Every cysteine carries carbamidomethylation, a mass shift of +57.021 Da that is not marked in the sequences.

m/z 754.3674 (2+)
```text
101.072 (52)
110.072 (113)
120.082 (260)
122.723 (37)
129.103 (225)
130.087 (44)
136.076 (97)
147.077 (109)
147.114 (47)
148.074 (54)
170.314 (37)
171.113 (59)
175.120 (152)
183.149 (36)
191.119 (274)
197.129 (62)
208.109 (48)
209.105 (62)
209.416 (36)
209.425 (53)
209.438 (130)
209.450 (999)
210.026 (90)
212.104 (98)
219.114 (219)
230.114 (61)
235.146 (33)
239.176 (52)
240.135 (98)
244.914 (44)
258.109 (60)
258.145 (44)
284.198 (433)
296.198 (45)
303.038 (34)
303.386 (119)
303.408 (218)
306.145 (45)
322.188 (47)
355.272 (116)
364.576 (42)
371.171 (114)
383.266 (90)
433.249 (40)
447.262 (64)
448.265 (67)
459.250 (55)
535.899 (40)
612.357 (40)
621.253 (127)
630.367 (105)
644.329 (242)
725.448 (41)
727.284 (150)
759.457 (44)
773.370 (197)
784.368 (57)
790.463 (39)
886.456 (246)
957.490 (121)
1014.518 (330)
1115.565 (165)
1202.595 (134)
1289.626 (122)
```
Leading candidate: AFSSTGALEGQHFR
Assignment confidence: near certain, 99%
PTMs: none
Formula: C66H98N20O21
Intensity explained: 39%
Backbone bonds with an ion: 11 of 13
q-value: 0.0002
Observed mass: 1506.720 Da
Cleavage: one end was not made by the enzyme
Residues the ladder does not order: A1-F2, G10-Q11
Identified fragments:
```text
101.072 (52) "Q immonium"
110.072 (113) "H immonium"
120.082 (260) "F immonium"
122.723 (37) "n/a"
129.103 (225) "n/a"
130.087 (44) "n/a"
136.076 (97) "n/a"
147.077 (109) "n/a"
147.114 (47) "n/a"
148.074 (54) "n/a"
170.314 (37) "n/a"
171.113 (59) "n/a"
175.120 (152) "y1"
183.149 (36) "n/a"
191.119 (274) "a2"
197.129 (62) "n/a"
208.109 (48) "n/a"
209.105 (62) "n/a"
209.416 (36) "n/a"
209.425 (53) "n/a"
209.438 (130) "n/a"
209.450 (999) "n/a"
210.026 (90) "n/a"
212.104 (98) "TGA-H2O internal"
219.114 (219) "b2"
230.114 (61) "TGA internal"
235.146 (33) "n/a"
239.176 (52) "n/a"
240.135 (98) "n/a"
244.914 (44) "n/a"
258.109 (60) "n/a"
258.145 (44) "n/a"
284.198 (433) "n/a"
296.198 (45) "n/a"
303.038 (34) "n/a"
303.386 (119) "n/a"
303.408 (218) "n/a"
306.145 (45) "b3"
322.188 (47) "y2"
355.272 (116) "n/a"
364.576 (42) "n/a"
371.171 (114) "n/a"
383.266 (90) "n/a"
433.249 (40) "n/a"
447.262 (64) "n/a"
448.265 (67) "n/a"
459.250 (55) "y3"
535.899 (40) "n/a"
612.357 (40) "n/a"
621.253 (127) "n/a"
630.367 (105) "n/a"
644.329 (242) "y5"
725.448 (41) "n/a"
727.284 (150) "n/a"
759.457 (44) "n/a"
773.370 (197) "y6"
784.368 (57) "n/a"
790.463 (39) "n/a"
886.456 (246) "y7"
957.490 (121) "y8"
1014.518 (330) "y9"
1115.565 (165) "y10"
1202.595 (134) "y11"
1289.626 (122) "y12"
```

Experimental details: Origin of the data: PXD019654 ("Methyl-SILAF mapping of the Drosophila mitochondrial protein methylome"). The sample was obtained from Drosophila melanogaster. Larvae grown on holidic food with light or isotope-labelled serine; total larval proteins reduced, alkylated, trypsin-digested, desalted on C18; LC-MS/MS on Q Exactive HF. Enzyme: trypsin. Precursor fragmentation: HCD.